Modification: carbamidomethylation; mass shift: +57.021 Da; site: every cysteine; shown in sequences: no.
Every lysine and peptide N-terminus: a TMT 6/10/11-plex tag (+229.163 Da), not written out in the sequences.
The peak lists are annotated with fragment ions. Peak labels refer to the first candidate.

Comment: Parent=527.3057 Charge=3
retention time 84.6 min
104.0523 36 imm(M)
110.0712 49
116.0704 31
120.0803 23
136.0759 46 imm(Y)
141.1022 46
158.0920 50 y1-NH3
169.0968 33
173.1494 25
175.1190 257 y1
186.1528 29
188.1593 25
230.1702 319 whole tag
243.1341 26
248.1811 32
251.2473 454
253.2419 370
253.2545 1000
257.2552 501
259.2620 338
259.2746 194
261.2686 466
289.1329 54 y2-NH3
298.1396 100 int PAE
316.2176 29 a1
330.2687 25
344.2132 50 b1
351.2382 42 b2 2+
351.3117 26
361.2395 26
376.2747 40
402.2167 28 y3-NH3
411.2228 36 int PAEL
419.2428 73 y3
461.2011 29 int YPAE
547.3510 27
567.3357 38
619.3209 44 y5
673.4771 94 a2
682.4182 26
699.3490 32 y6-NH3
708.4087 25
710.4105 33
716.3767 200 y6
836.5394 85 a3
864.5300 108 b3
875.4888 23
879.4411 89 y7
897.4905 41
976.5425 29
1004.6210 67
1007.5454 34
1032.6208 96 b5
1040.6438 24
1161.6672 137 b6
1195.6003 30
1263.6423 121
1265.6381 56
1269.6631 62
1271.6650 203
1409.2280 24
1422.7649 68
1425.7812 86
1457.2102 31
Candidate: NKYPAELMR (secure)
Mods: only the fixed ones | Molecular formula: C65[13C]8H120N16[15N]2O18S | Calculated monoisotopic mass: 1578.8958 Da | Error: -0.3 ppm | Explained intensity: 30% | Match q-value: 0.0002 | Protein: DNA replication licensing factor MCM7 (MCM7, A0A8B6GN57) | Residues: 126-134 | Organism: Mytilus galloprovincialis

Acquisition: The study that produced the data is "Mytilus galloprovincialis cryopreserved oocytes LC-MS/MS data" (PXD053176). Derived from Mytilus galloprovincialis. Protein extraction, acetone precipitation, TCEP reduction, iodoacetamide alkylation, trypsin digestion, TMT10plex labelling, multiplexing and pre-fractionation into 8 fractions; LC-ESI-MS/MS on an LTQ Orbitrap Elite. Enzyme used for proteolysis: trypsin. The spectra were recorded on LTQ Orbitrap Elite.